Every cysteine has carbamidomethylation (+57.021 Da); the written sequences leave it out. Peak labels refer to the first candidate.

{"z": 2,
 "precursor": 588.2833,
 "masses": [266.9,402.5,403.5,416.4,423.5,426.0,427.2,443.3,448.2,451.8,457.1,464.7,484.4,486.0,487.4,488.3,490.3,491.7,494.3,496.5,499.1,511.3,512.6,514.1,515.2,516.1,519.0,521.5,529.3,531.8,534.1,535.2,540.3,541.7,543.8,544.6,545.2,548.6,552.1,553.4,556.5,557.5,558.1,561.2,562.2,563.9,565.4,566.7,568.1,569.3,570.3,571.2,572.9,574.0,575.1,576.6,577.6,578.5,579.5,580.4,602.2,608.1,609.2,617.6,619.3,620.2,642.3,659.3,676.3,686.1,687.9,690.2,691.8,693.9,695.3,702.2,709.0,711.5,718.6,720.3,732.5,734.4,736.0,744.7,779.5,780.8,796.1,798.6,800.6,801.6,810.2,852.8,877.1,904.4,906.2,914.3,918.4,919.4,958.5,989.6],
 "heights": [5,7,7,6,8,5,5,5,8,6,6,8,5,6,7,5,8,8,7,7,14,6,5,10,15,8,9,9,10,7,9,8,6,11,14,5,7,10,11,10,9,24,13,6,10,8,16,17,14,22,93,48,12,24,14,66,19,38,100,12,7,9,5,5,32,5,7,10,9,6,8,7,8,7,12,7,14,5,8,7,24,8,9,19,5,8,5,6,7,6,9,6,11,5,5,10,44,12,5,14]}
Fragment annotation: 448.2 [y3 +SWR], 562.2 [y4 +N], 619.3 [y5 +G], 732.5 [y6 +I], 918.4 [y8 +GE], 989.6 [y9 +A], 557.5 [b5], 579.5 [precursor-H2O²⁺], 620.2 [y5 M+1], 919.4 [y8 M+1]
Plausible peptides:
1. WAGEIGNSWR, 99%
Mods: none; Molecular formula: C53H74N16O15; Monoisotopic mass: 1174.5520 Da; Matched intensity: 21%; Bonds covered: 6 of 9; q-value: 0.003; From protein: Alpha-galactosidase (KP509_32G023700, A0A8T2QT81); Precursor neutral mass: 1174.552 Da; Order not fixed by the main ion series: G3-E4, S8-R10

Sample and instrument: The biological material was derived from Ceratopteris richardii. Sample details: run type: fraction series; material: frond extract; extract: native extract, size exclusion chromatography. Protease for the digest: trypsin. Instrument | Orbitrap Fusion. Fragment tolerance: 0.5 m/z.